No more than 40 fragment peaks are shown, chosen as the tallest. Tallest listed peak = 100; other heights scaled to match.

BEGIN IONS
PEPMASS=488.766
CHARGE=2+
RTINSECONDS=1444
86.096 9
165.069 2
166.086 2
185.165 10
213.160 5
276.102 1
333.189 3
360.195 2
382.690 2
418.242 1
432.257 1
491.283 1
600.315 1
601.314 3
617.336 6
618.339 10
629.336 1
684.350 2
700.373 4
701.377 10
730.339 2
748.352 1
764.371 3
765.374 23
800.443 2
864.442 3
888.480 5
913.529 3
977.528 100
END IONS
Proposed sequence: LVM[+15.9949]QGVSRA, 99%
Mods: oxidation on M3; Elemental formula: C40H73N13O13S; Backbone bonds with an ion: 4 of 8; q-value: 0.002; Source protein: Interferon gamma receptor 1 (IFNGR1, P15260); Organism: Homo sapiens; Order not fixed by the main ion series: L1-V2, Q4-G5, S7-A9
Labelled peaks:
mz,ion
86.096,imm L/I
185.165,a2
213.160,b2
333.189,y3
360.195,b3
382.690,y7++
432.257,y4
600.315,y6-NH3
617.336,y6
700.373,y7-CH4SO
764.371,y7

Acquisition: organism=Homo sapiens. Conditions of this sample: run type: fraction series; strain: SK-N-MC expressing HLA-A*02:01; material: cells; health: Ewing sarcoma; treatment: untreated; extract: HLA class I peptides (bb7.2 immunoprecipitation); fraction: 3. Digestion protocol: none (no protease). Source instrument: Orbitrap Fusion.